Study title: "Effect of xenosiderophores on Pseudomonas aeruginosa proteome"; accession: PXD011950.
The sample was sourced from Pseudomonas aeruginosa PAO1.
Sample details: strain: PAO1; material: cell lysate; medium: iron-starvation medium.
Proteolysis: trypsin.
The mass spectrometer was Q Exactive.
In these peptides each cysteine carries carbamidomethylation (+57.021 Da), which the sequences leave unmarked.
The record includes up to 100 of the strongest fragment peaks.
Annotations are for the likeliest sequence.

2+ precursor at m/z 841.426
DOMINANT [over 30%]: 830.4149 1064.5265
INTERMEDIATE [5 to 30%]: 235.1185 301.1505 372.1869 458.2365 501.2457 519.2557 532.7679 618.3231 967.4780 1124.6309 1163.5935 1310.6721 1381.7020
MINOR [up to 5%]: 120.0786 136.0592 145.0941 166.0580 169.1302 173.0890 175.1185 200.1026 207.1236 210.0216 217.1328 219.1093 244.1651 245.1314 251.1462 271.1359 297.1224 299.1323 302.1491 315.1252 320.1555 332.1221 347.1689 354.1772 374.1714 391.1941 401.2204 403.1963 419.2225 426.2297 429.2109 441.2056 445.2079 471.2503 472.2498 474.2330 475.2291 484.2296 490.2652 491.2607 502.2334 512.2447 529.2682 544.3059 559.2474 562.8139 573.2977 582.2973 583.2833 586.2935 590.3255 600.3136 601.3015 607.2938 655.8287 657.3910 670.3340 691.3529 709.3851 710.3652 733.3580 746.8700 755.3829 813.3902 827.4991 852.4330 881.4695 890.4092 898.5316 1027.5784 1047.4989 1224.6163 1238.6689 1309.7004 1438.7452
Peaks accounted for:
120.0786: imm F
173.0890: b2
175.1185: y1
200.1026: int AQ
207.1236: int PH-CO
235.1185: int PH
301.1505: b3
302.1491: int PFG
347.1689: int QAF
354.1772: b4-H2O
372.1869: b4
441.2056: y4-NH3
458.2365: y4
475.2291: y9-H2O^2
491.2607: a5
501.2457: b5-H2O
502.2334: b5-NH3
512.2447: y5-NH3
519.2557: b5
529.2682: y5
532.7679: y10^2
573.2977: y11-H2O^2
582.2973: y11^2
586.2935: y6
590.3255: a6
600.3136: b6-H2O
601.3015: b6-NH3
607.2938: int PHPFGA
618.3231: b6
655.8287: y12^2
691.3529: y13^2
733.3580: y7
746.8700: y14-NH3^2
755.3829: y14^2
813.3902: y8-NH3
830.4149: y8
852.4330: b8
967.4780: y9
1047.4989: y10-NH3
1064.5265: y10
1163.5935: y11
1224.6163: b12
1310.6721: y12
1381.7020: y13
Assignment: TAQAFVPHPFGAPGER
Chance of being right: 99%
Runners-up: none
Calculated monoisotopic mass: 1680.8372 Da; Species: Pseudomonas aeruginosa; Observed mass: 1680.837 Da; Order not shown by the fragments: T1-A2, P13-E15